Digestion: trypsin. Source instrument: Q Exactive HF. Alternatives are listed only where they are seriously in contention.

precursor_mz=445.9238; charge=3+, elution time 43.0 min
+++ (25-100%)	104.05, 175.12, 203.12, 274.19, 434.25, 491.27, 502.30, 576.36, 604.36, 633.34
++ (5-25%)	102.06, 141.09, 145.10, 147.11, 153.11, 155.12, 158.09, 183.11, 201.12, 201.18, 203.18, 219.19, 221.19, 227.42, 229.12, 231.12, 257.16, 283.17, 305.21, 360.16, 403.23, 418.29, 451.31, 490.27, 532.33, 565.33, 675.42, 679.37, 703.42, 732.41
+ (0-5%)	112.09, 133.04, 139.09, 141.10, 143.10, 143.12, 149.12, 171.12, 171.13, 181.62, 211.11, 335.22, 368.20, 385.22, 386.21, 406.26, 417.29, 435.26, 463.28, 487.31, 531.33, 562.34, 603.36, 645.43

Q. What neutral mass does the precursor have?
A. Taking the proton mass 1.00728 off the m/z and then multiplying by 3 gives 1334.750 Da.

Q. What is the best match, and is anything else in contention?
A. (itraq8)-EGLVMVEVR
Certainty: near certain

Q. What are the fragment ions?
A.
y1+	175.12
y2+	274.19
y3+	403.23
y4+	502.30
y5+	633.34
y6+	732.41
b1+	434.25
b2+	491.27
b3+	604.36
b4+	703.42
y1-NH3+	158.09
y2-NH3+	257.16
y3-H2O+	385.22
y3-NH3+	386.21
a1+	406.26
a2+	463.28
a3+	576.36
VE-CO internal	201.12
VM-CO internal	203.12
VE-H2O internal	211.11
VE internal	229.12
VM internal	231.12
MVE internal	360.16
Imm-E	102.06
Imm-M	104.05
Imm-R-NH3	112.09

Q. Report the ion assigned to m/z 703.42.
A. That peak, m/z 703.42, is b4+: the first 4 residues (EGLV), charge 1+.

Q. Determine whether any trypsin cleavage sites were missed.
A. None were missed.

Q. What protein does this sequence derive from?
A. Staphylococcal nuclease domain-containing protein (SND1, A0A452FU71), residues 858 to 866.

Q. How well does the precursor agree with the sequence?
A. Referenced to the computed m/z of 445.9251, the error is -2.9 ppm.